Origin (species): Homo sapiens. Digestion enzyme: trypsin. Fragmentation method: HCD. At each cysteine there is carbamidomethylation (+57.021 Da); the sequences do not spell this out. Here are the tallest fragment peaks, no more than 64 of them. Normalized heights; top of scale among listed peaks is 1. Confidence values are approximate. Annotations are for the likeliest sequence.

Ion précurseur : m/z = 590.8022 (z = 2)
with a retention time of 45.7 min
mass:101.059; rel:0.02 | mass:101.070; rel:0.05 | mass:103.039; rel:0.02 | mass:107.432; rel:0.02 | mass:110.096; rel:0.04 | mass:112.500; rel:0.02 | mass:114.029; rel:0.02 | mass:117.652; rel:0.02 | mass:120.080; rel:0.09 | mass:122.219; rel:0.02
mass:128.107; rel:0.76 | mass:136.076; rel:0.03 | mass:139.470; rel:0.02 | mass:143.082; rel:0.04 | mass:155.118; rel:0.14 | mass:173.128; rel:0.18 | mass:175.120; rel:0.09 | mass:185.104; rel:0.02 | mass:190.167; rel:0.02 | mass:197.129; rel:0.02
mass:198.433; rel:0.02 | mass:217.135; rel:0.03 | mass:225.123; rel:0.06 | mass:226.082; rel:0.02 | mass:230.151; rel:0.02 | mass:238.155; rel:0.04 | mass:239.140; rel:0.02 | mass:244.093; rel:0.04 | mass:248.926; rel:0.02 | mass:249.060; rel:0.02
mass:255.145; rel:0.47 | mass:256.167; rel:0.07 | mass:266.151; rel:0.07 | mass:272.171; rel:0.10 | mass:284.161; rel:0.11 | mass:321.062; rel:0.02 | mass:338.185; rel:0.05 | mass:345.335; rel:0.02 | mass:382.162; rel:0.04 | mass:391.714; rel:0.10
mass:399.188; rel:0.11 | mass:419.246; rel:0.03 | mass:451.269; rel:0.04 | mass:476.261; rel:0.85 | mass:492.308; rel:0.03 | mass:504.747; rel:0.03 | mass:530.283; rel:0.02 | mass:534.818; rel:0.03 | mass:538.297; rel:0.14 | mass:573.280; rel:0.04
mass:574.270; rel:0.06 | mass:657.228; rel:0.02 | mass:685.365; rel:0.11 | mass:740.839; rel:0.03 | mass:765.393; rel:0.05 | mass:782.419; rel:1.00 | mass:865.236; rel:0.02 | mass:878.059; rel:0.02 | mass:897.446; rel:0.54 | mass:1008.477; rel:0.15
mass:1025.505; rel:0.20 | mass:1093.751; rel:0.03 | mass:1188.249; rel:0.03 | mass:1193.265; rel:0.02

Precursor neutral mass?
1179.590 Da = 2 × (m/z − 1.00728).

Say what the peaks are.
175.120,y1+ +R
338.185,y2+ +Y
451.269,y3+ +L
538.297,y4+ +S
685.365,y5+ +F
782.419,y6+ +P
391.714,y6++
897.446,y7+ +D
1025.505,y8+ +Q
284.161,b2+ +(ac)-LQ
399.188,b3+ +D
765.393,y6-NH3+
1008.477,y8-NH3+
504.747,y8-NH3++
266.151,b2-H2O+
382.162,b3-NH3+
128.107,a1+
256.167,a2+
244.093,QD internal
101.070,immonium Q
120.080,immonium F
136.076,immonium Y

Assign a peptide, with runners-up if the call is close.
(ac)-LQDPFSLYR (secure, 99%)

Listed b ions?
b2 and b3.

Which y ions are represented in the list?
y1, y2, y3, y4, y5, y6, y7 and y8.

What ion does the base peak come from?
The peak at m/z 782.419 comes from y6+, that is, the last 6 residues (PFSLYR), charge 1+.